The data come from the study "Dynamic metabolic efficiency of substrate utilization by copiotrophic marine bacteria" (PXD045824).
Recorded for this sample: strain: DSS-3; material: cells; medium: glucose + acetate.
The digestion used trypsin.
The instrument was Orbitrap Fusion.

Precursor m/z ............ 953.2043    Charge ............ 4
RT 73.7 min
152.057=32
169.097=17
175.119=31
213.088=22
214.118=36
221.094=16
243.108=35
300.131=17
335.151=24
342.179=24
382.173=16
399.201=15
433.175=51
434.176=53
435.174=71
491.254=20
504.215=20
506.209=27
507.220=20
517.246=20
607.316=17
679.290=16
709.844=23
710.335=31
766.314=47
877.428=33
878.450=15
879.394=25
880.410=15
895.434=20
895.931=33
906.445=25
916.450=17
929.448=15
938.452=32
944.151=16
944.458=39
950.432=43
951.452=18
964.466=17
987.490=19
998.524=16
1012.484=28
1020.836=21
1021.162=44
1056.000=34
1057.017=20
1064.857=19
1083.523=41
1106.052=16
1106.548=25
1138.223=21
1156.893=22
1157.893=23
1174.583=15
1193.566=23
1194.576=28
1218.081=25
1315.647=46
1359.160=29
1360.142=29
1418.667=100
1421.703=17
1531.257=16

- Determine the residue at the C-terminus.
  Arginine, R.

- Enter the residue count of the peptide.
  37 residues in total.

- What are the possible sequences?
  1) VNQGYGMTELSPVSHVSPHGEGKPGASGVAISNTEC(+57.02)R (confidence 0.99)

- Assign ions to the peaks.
  y14 (1418.667); y6 (766.314); y26(2+) (1315.647); y30(3+) isotope (1021.162); y8 (950.432); y32(3+) (1083.523); b2 (214.118); internal NQ (243.108); y21(2+) (1056.000); y18(2+) isotope (895.931); y26(3+) (877.428); y1 (175.119); y27(2+) (1359.160); y20(2+) (1012.484); y11 isotope (1194.576); y7 (879.394); y27(3+) (906.445); b3 (342.179); y2 (335.151); y14(2+) (709.844); y11 (1193.566); y34(3+) (1156.893); y30(3+) (1020.836); y18(2+) (895.434); b29-H2O(2+) (1421.703); internal NQG (300.131); b4-NH3 (382.173); internal GY (221.094); y28(3+) (944.151); y5 (679.290); b4 (399.201)

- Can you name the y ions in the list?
  y1, y2, y5, y6, y7, y8, y11, y14, y18, y20, y21, y26, y27, y28, y30, y32 and y34.

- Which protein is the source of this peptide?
  4-coumarate:CoA ligase (fadD, Q5LVA1, Ruegeria pomeroyi), residues 328 to 364.